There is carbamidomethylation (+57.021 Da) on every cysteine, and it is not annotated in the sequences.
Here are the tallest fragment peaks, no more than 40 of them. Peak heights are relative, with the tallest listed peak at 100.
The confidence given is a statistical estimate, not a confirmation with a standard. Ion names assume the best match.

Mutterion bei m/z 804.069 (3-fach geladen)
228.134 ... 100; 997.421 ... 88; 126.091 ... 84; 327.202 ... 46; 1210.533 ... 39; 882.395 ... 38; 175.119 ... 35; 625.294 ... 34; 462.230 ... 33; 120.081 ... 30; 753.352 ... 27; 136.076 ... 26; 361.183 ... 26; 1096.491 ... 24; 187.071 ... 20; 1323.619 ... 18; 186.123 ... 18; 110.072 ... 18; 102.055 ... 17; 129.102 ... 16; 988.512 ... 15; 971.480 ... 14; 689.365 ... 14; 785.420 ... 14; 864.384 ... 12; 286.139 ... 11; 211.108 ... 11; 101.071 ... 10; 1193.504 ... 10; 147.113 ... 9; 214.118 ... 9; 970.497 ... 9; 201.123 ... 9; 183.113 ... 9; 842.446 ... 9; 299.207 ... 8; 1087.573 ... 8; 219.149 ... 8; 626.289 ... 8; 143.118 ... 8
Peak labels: y1 at 175.12 | y3 at 361.18 | y4 at 462.23 | y5 at 625.29 | y6 at 753.35 | y7 at 882.40 | y8 at 997.42 | y9 at 1096.49 | y10 at 1210.53 | y11 at 1323.62 | b2 at 228.13 | b3 at 327.20 | b6 at 689.37 | b9 at 988.51 | b10 at 1087.57 | y7-H2O at 864.38 | y10-NH3 at 1193.50 | b2-NH3 at 211.11 | b7-NH3 at 785.42 | b8-NH3 at 842.45 | b9-H2O at 970.50 | b9-NH3 at 971.48 | a3 at 299.21 | internal NV-CO at 186.12 | internal GE at 187.07 | internal NV at 214.12 | internal GEV at 286.14 | imm(Q) at 101.07 | imm(E) at 102.06 | imm(F) at 120.08 | imm(K(ac)-NH3) at 126.09 | imm(Y) at 136.08 | imm(K(ac)) at 143.12
Potential peptides:
1. GK[+42.0106]VFNTLGEVLNVDEQYTGER 98%
Mods: acetylation on K2; Chemical formula: C105H164N28O37; Theoretical neutral mass: 2409.1812 Da; Share of listed intensity explained: 92%; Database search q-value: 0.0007; Neutral mass: 2409.185 Da

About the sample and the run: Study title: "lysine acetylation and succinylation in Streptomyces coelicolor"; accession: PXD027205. organism=Streptomyces coelicolor. Conditions of this sample: strain: M145; material: mycelium cells; medium: TSB with 50 mM glucose; time: log phase, 2 days. Proteins were subjected to digestion with trypsin. Setup: Q Exactive HF-X, HCD.